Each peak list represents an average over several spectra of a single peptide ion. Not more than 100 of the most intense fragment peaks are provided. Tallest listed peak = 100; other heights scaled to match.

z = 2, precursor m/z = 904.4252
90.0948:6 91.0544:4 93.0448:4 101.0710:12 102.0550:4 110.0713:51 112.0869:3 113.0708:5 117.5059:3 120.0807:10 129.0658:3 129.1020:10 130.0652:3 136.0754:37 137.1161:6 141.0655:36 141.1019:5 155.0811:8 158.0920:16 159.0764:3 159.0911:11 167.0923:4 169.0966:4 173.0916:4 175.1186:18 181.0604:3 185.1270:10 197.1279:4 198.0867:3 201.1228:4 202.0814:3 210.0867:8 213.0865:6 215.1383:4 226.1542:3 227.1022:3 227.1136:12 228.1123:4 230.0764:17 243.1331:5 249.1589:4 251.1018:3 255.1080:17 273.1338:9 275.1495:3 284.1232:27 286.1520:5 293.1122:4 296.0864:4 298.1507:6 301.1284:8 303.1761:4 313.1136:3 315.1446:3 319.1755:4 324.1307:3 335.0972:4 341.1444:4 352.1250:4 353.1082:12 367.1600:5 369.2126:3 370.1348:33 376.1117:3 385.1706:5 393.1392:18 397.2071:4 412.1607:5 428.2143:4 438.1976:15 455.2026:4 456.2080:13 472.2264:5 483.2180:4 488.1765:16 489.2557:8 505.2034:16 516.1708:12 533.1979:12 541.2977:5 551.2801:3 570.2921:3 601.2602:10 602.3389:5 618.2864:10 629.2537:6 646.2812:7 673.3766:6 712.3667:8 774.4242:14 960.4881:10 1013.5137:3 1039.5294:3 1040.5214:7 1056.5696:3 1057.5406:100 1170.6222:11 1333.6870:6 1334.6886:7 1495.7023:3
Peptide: [+57.0215]-GMNDYLPGETAIWQR
Confidence in the match: tentative, 55%
Next best: GM[+57.0215]NDYLPGETAIWQR [doubtful, 35%]; GMND[+57.0215]YLPGETAIWQR [doubtful, 10%]
From protein: Histidine--tRNA ligase (hisS, P60906)
Location: 10-24
Taxon: Escherichia coli
Ions assigned for the first candidate: [(175.12, "y1"), (303.18, "y2"), (489.26, "y3"), (602.34, "y4"), (673.38, "y5"), (774.42, "y6"), (960.49, "y8"), (1057.54, "y9"), (1170.62, "y10"), (1333.69, "y11"), (158.09, "y1-NH3"), (286.15, "y2-NH3"), (472.23, "y3-NH3"), (1039.53, "y9-H2O"), (1040.52, "y9-NH3"), (284.12, "PGE internal"), (385.17, "PGET internal"), (393.14, "NDY internal"), (397.21, "LPGE internal"), (456.21, "PGETA internal"), (101.07, "Q immonium"), (102.06, "E immonium"), (112.09, "R-NH3 immonium"), (136.08, "Y immonium"), (159.09, "W immonium"), (1334.69, "y11 isotope")]

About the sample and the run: Source organism: Escherichia coli. Fragmentation | HCD.